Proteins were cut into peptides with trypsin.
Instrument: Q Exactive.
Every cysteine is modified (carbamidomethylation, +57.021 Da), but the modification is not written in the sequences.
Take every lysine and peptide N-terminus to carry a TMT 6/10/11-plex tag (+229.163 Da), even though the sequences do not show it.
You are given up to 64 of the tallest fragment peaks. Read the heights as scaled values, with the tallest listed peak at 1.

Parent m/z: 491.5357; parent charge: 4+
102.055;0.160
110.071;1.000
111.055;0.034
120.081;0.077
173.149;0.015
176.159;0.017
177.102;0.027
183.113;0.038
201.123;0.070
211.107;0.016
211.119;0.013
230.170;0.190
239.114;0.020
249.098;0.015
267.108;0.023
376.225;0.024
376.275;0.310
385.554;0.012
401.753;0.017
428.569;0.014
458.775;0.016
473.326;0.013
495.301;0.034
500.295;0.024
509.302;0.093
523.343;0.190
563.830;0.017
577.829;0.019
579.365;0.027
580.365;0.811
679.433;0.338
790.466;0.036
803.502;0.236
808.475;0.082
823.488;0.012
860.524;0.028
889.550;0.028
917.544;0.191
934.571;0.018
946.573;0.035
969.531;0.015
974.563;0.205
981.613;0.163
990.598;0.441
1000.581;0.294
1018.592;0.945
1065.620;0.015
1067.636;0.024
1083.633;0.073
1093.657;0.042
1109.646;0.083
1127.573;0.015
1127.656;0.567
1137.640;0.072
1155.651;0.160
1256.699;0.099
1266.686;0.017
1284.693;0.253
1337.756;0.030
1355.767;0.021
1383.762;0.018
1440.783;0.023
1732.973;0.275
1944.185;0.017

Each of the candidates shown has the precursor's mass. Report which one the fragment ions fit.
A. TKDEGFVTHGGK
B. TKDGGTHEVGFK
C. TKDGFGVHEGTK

The answer is TKDGGTHEVGFK, option B.

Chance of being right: 99%
Peaks accounted for:
imm. E 102.055
imm. H 110.071
imm. F 120.081
int TH-CO 211.119
intact tag 230.170
int TH 239.114
int HE-H2O 249.098
int HE 267.108
y1 376.275
y2 523.343
y3 580.365
y4 679.433
y5-H2O 790.466
b3 803.502
y5 808.475
b4 860.524
a5 889.550
b5 917.544
a6 990.598
b6-H2O 1000.581
b6 1018.592
a7 1127.656
b7-H2O 1137.640
b7 1155.651
a8 1256.699
b8-H2O 1266.686
b8 1284.693
a9 1355.767
b9 1383.762
b10 1440.783